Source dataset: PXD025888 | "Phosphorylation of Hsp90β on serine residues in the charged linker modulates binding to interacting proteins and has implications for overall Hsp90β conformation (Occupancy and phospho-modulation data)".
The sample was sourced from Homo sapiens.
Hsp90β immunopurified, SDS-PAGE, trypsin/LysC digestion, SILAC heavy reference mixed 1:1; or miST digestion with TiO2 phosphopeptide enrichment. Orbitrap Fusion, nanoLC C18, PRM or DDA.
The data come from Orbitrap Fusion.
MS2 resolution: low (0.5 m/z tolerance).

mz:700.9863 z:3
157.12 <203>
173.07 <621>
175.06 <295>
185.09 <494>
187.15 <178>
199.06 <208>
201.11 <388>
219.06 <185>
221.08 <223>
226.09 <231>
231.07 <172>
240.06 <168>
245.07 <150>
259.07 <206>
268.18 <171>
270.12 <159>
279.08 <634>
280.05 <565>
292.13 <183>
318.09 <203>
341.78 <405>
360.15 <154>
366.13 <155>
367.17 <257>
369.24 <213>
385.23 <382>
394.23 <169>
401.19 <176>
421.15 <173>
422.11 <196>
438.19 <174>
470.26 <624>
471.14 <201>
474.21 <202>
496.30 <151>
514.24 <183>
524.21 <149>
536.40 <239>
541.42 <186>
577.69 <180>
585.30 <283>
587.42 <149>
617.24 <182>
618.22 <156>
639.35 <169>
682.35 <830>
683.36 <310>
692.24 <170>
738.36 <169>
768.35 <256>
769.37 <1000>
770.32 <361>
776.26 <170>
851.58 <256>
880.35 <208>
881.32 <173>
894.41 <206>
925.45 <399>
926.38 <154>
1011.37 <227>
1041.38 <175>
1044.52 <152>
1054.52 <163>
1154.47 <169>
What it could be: unknown
Observed mass: 2099.937 Da